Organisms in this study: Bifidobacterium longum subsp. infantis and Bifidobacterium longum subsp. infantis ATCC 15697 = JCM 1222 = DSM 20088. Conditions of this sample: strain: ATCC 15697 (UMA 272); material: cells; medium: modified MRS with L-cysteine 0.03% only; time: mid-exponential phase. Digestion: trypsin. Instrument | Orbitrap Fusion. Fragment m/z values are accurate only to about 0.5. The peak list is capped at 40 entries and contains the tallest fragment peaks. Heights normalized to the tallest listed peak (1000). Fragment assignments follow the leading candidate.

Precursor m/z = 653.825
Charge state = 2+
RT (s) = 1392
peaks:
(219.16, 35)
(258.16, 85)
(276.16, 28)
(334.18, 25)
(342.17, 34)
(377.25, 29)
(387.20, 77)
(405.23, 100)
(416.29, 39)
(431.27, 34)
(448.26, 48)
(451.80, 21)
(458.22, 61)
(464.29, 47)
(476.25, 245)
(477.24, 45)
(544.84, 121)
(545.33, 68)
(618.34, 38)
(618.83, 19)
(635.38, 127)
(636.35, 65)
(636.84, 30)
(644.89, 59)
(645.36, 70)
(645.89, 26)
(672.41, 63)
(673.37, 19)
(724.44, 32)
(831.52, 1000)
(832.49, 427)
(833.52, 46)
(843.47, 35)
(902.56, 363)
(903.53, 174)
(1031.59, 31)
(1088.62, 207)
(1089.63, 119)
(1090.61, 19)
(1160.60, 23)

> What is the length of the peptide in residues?
Peptide length = 13 residues.

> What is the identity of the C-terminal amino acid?
K, lysine.

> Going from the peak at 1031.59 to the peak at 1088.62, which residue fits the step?
The residue mass of glycine (G) is 57.02, which matches the gap of 57.03.

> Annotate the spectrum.
464.29 = y4+ | 635.38 = y6+ +GN | 831.52 = y8+ +PV | 416.29 = y8++ | 902.56 = y9+ +A | 451.80 = y9++ | 1031.59 = y10+ +E | 1088.62 = y11+ +G | 544.84 = y11++ | 219.16 = b2+ +AF | 276.16 = b3+ +G | 405.23 = b4+ +E | 476.25 = b5+ +A | 672.41 = b7+ +PV | 843.47 = b9+ +GN | 1160.60 = b12+ +GPY | 258.16 = b3-H2O+ | 387.20 = b4-H2O+ | 458.22 = b5-H2O+ | 377.25 = a4+ | 448.26 = a5+ | 644.89 = precursor-H2O++ | 477.24 = b5+ isotope | 636.35 = y6+ isotope | 673.37 = b7+ isotope | 832.49 = y8+ isotope | 903.53 = y9+ isotope | 1089.63 = y11+ isotope

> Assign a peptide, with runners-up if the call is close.
#1 AFGEAPVGNGPYK [secure]